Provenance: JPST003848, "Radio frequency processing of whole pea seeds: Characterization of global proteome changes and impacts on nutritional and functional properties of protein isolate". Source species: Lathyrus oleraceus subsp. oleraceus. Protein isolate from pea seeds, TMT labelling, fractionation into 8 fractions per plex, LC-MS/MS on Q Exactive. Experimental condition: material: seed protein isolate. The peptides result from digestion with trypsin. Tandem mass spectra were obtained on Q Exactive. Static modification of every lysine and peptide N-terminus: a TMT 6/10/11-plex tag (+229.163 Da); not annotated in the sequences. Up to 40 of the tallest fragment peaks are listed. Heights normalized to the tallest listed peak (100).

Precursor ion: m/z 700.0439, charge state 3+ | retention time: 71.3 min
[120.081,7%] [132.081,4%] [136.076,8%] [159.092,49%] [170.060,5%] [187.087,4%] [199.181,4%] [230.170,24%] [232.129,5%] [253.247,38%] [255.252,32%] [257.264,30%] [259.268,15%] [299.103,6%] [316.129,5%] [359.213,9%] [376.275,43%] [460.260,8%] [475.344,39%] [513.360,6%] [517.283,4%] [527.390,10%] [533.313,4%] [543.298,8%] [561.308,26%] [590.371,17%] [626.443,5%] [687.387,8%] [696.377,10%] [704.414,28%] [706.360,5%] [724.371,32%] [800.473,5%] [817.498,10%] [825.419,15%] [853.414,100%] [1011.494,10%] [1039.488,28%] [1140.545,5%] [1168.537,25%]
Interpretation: ETTYEWELLNDVK (0.99)
Molecular formula: C90[13C]8H150N18[15N]2O30; Precursor error: +3.0 ppm; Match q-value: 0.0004; Neutral mass: 2097.110 Da; Order not fixed by the main ion series: none
Ions assigned: 136.076: Y immonium, 159.092: W immonium, 230.170: cleaved tag, 316.129: EW internal, 359.213: b1, 376.275: y1, 460.260: b2, 475.344: y2, 533.313: a3, 543.298: b3-H2O, 561.308: b3, 590.371: y3, 687.387: y4-NH3, 696.377: a4, 704.414: y4, 706.360: b4-H2O, 724.371: b4, 800.473: y5-NH3, 817.498: y5, 825.419: a5, 853.414: b5, 1011.494: a6, 1039.488: b6, 1140.545: a7, 1168.537: b7